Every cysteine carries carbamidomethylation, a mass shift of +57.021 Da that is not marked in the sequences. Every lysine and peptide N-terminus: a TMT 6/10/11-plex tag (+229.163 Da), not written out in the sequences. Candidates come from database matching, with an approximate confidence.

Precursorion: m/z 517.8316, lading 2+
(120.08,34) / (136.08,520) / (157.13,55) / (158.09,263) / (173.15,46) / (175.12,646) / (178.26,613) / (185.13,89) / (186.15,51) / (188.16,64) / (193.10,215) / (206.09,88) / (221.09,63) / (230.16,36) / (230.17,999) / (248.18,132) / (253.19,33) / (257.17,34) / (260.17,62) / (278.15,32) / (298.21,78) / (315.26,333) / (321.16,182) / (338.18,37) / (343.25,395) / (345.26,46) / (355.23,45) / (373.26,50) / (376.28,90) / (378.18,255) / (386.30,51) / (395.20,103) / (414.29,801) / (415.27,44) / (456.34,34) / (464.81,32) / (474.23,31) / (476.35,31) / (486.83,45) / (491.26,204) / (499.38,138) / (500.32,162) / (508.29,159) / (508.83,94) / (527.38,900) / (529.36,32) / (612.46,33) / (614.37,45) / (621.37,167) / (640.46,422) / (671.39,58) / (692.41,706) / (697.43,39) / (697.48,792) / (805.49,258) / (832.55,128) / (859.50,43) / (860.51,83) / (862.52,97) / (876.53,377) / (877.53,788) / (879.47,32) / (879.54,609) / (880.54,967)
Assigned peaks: 136.08 is immonium Y; 157.13 is AI-CO internal; 158.09 is y1-NH3; 175.12 is y1; 185.13 is AI internal; 193.10 is GY-CO internal; 221.09 is GY internal; 230.17 is tag ion; 298.21 is AIL internal; 315.26 is a1; 321.16 is y2-NH3; 338.18 is y2; 343.25 is b1; 355.23 is AILG internal; 378.18 is y3-NH3; 386.30 is a2; 395.20 is y3; 414.29 is b2; 491.26 is y4-NH3; 499.38 is a3; 508.29 is y4; 508.83 is prec-H2O^2; 527.38 is b3; 612.46 is a4; 621.37 is y5; 640.46 is b4; 692.41 is y6; 697.48 is b5
Best match: IAILGYR
Match confidence: 0.85
Next best: LAILGYR [0.15]
Theoretical neutral mass: 1033.6487 Da; Error: -0.1 ppm; Explained intensity: 62%; Bond coverage: 6 of 6

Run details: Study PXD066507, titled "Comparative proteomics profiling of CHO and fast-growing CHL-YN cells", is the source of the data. Derived from Cricetulus griseus. Recorded for this sample: tmt channels: CHO-K1-IgG cells, CHL-YN-IgG cells, lung tissue (triplicates); fraction: 23. Proteolysis: trypsin. Tandem mass spectra were obtained on Orbitrap Fusion Lumos by means of HCD fragmentation.